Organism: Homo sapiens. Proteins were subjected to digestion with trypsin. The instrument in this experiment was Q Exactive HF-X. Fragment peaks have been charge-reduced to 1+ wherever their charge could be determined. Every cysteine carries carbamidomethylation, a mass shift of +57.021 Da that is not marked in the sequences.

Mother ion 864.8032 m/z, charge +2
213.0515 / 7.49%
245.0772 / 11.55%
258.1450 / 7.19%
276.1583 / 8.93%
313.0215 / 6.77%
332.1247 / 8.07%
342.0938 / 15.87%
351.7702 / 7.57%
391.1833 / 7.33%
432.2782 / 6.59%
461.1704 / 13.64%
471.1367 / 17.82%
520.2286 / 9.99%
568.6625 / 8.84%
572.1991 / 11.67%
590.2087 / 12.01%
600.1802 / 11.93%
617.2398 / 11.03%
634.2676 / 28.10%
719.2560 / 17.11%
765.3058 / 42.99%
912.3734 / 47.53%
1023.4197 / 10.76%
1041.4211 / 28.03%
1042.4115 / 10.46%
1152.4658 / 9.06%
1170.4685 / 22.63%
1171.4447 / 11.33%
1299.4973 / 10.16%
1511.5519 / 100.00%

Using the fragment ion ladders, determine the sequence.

The precursor's neutral mass is 1727.592 Da, given m/z 864.8032 and charge 2+.

y series, C-terminal end first, starting from the mass of water plus a proton (19.018):
y2 276.1583: +257.1405 = a gap (could be E + K, or R + T, in either order)
y3 391.1833: +115.0250 = D
y4 520.2286: +129.0453 = E
y5 634.2676: +114.0390 = N
y6 765.3058: +131.0382 = M
y7 912.3734: +147.0676 = F
y8 1041.4211: +129.0477 = E
y9 1170.4685: +129.0474 = E
y10 1299.4973: +129.0288 = E
End of the y ladder to MH+: 429.10 = a gap that this step does not resolve

So far the sequence reads <gap 429.10>EEEFMNED<gap 257.1405>, with masses in place of the unread parts.

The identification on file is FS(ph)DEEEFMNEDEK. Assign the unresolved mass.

FS(ph)D weighs 429.094, for the gap of 429.10.
EK weighs 257.138, for the gap of 257.1405.
Calculated mass 1727.591 Da; observed 1727.592 Da.

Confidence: very high
Peak annotations:
276.1583,y2
391.1833,y3
520.2286,y4
634.2676,y5
765.3058,y6
912.3734,y7
1041.4211,y8
1170.4685,y9
1299.4973,y10
258.1450,y2-H2O
617.2398,y5-NH3
1023.4197,y8-H2O
1152.4658,y9-H2O
332.1247,b3-H3PO4
461.1704,b4-H3PO4
590.2087,b5-H3PO4
719.2560,b6-H3PO4
245.0772,internal DE